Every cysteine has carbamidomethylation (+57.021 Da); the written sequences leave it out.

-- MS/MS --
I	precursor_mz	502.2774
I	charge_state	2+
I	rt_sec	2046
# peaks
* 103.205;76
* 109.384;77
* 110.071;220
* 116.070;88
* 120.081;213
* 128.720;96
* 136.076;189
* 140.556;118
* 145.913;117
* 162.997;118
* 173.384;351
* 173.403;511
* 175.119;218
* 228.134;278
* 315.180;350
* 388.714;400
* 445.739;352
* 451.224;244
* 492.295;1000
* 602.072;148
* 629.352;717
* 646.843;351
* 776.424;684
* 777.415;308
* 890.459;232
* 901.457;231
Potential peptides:
* LNFHGFLR (prob. 0.99)
Mods: none
Molecular formula: C48H70N14O10
Monoisotopic mass: 1002.5399 Da
Error: +0.3 ppm
Share of listed intensity explained: 61%
Backbone bonds with an ion: 5 of 7
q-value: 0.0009
Organism: Ferrimicrobium acidiphilum
Measured neutral mass: 1002.540 Da
Stretches of unproven order: G5-L7
Fragment ions: {"y4": 492.30, "y5": 629.35, "y6": 776.42, "y6^2": 388.71, "y7^2": 445.74, "y5^2": 315.18, "b2": 228.13, "y7": 890.46, "Imm-H": 110.07, "y1": 175.12, "Imm-F": 120.08}

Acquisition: The material is from Ferrimicrobium acidiphilum DSM 19497. Sample details: run type: fraction series; strain: DSM 19497; material: cells; fraction: basic reverse phase fraction 03. Cleavage enzyme: trypsin. Mass spectrometer Orbitrap Fusion, fragmentation HCD.